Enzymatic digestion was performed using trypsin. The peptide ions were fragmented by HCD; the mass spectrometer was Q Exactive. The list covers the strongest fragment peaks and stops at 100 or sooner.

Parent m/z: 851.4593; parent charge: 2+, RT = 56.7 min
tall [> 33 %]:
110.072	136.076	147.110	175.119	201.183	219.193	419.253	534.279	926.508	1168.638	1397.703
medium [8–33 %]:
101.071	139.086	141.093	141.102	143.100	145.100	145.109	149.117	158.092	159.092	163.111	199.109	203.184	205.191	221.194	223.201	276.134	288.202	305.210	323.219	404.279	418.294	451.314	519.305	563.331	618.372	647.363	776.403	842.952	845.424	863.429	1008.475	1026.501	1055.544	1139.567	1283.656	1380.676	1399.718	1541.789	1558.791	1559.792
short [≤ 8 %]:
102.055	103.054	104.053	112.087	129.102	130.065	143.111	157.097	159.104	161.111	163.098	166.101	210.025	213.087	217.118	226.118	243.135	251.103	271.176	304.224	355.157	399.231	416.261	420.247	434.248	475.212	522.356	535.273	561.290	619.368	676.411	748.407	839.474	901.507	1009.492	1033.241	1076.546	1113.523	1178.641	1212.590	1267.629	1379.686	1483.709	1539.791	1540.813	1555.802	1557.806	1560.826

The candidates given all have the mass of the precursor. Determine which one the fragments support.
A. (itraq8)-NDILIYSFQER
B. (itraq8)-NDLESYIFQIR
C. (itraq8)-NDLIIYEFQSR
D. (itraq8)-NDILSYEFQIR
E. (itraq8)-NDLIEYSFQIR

B, sequence (itraq8)-NDLESYIFQIR. Count the b and y ions that match: 7 for A, 18 for B, 7 for C, 11 for D and 11 for E.

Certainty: confident, 99%
Explained peaks: {"101.071": "immonium Q", "102.055": "immonium E", "112.087": "immonium R-NH3", "136.076": "immonium Y", "158.092": "y(1)-NH3", "175.119": "y(1)", "251.103": "int SY", "271.176": "y(2)-NH3", "276.134": "int FQ", "288.202": "y(2)", "305.210": "intact tag", "399.231": "y(3)-NH3", "416.261": "y(3)", "419.253": "b(1)", "420.247": "y(6)^2", "534.279": "b(2)", "563.331": "y(4)", "619.368": "a(3)", "647.363": "b(3)", "676.411": "y(5)", "748.407": "a(4)", "776.403": "b(4)", "839.474": "y(6)", "842.952": "parent-NH3^2", "845.424": "b(5)-H2O", "863.429": "b(5)", "926.508": "y(7)", "1008.475": "b(6)-H2O", "1009.492": "b(6)-NH3", "1026.501": "b(6)", "1055.544": "y(8)", "1139.567": "b(7)", "1168.638": "y(9)", "1283.656": "y(10)", "1397.703": "b(9)-NH3"}